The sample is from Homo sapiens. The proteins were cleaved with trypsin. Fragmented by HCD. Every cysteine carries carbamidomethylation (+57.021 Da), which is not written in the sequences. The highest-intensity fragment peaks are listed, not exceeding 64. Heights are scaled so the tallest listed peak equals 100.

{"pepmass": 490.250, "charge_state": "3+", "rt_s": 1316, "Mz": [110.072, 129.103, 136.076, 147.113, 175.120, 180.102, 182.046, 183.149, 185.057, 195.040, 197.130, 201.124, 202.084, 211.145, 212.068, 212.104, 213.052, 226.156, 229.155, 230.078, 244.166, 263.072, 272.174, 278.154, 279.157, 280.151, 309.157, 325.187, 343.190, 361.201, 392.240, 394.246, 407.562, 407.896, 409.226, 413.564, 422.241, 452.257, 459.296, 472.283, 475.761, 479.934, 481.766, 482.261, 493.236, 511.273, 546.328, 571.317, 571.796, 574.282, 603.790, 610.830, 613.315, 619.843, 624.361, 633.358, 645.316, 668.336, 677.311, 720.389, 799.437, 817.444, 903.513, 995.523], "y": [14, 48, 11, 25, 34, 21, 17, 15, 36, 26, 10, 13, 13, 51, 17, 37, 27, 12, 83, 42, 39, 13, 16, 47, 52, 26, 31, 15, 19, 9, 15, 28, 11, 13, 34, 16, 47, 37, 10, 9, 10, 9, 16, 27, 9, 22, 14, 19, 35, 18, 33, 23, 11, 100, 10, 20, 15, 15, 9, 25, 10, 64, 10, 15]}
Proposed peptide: DN[+0.9840]PPNIPSSSSKPK
Conf.: 45%
Alternatives: DNPPNIPSSSSKPK with an M+1 precursor (prob. 45%); DNPPN[+0.9840]IPSSSSKPK (prob. 5%)
Protein: Mitochondrial inner membrane protein OXA1L (OXA1L, Q15070)
Protein positions: 412-425
Protein's organism: Homo sapiens
Observed mass: 1467.728 Da
Peak annotations under the best match:
129.103 y1-H2O
147.113 y1
213.052 b2-H2O
226.156 y2-H2O
244.166 y2
309.157 PPN internal
325.187 PNI internal
409.226 y8++
413.564 y12+++
422.241 PPNI internal
459.296 y4
546.328 y5
571.317 y11++
574.282 PSSSSK internal
619.843 y12++
633.358 y6
720.389 y7
799.437 y8-H2O
817.444 y8